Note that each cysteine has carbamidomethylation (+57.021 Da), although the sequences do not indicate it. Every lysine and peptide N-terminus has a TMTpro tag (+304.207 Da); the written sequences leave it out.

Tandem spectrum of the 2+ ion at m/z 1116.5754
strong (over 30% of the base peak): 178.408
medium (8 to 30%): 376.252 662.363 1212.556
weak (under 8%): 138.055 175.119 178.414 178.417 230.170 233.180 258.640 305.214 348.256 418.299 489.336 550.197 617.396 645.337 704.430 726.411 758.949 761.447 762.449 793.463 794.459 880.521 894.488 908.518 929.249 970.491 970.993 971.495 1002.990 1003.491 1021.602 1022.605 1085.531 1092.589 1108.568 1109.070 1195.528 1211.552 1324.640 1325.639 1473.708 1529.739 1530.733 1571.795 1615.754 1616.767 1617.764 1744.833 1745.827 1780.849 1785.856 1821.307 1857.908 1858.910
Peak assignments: 175.119 y1, 662.363 y5, 1211.552 y9, 1324.640 y10, 1615.754 y13, 376.252 b1, 489.336 b2, 617.396 b3, 704.430 b4, 761.447 b5, 908.518 b6, 1021.602 b7, 645.337 y5-NH3, 348.256 a1, 880.521 a6, 550.197 PYCE internal, 305.214 cleaved tag, 1022.605 b7 isotope
Interpretation: ALQSGFLPYCEPVYQR
P(correct): 99%
Calculated monoisotopic mass: 2231.1370 Da; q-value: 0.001; Neutral mass: 2231.136 Da; Cleavage: one end was not made by the enzyme

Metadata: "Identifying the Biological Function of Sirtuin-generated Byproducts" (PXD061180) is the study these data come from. In terms of species, the sample is from Homo sapiens. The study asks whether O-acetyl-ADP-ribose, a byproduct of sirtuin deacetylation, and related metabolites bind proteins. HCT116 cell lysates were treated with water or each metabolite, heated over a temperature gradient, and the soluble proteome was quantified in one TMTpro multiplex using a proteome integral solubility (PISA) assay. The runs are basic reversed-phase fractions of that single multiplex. Conditions of this sample: strain: HCT116; material: cell lysate; extract: soluble fraction after 48-58 °C heat gradient; multiplexed treatments: water control, O-acetyl-ADP-ribose, ADP-ribose, nicotinamide, NAD, AMP (1 mM each). For digestion, trypsin was used. Tandem mass spectra were obtained on Orbitrap Fusion Lumos by means of HCD fragmentation.